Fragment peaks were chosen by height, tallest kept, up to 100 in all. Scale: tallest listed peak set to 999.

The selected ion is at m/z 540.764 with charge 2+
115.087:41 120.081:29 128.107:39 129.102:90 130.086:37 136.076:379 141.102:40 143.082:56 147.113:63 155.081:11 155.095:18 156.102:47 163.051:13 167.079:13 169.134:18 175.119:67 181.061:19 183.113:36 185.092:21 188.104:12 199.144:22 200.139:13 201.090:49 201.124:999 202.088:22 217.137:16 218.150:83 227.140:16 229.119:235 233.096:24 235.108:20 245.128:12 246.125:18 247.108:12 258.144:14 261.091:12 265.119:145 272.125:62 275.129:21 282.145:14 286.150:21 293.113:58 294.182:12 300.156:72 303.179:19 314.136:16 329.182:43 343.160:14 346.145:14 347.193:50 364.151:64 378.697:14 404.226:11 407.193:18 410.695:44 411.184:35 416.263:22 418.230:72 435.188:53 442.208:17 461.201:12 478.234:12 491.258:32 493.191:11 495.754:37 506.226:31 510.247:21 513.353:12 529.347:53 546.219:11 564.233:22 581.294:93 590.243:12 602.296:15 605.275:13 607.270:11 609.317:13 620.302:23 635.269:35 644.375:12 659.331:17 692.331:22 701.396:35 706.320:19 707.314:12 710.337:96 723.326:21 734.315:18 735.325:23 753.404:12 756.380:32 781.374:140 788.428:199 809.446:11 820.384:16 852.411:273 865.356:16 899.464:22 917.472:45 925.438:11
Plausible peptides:
1. DIAAEYAEAK: firm
PTMs: none
Chemical formula: C47H73N11O18
Calculated monoisotopic mass: 1079.5135 Da
Share of listed intensity explained: 61%
Precursor neutral mass: 1079.513 Da
Residues whose order the peaks leave open: D1-I2
Ion assignments: 147.113: y1+ | 218.150: y2+ | 347.193: y3+ | 418.230: y4+ | 581.294: y5+ | 710.337: y6+ | 781.374: y7+ | 852.411: y8+ | 229.119: b2+ | 300.156: b3+ | 129.102: y1-H2O+ | 130.086: y1-NH3+ | 200.139: y2-H2O+ | 329.182: y3-H2O+ | 692.331: y6-H2O+ | 282.145: b3-H2O+ | 201.124: a2+ | 115.087: int(AA-CO) | 143.082: int(AA) | 235.108: int(YA) | 272.125: int(AAE) | 364.151: int(AEY) | 435.188: int(AAEY) | 493.191: int(EYAE) | 136.076: immonium Y
Probably mixed in: YESGDILQR/2 at m/z 540.77, with 175.119: y1+ | 293.113: b2+ | 303.179: y2+ | 416.263: y3+ | 529.347: y4+ | 644.375: y5+ | 701.396: y6+ | 788.428: y7+ | 917.472: y8+

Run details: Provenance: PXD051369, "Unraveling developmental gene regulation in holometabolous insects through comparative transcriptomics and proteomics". The sample was taken from Bombyx mori. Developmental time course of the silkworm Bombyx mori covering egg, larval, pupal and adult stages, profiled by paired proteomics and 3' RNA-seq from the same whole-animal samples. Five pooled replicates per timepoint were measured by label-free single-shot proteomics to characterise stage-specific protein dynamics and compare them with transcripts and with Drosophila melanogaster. The sample: material: whole animal; time: egg, freshly laid (white); stage: egg. The protein sample was treated with trypsin for digestion. Acquisition details: instrument Orbitrap Exploris 480, fragmentation HCD.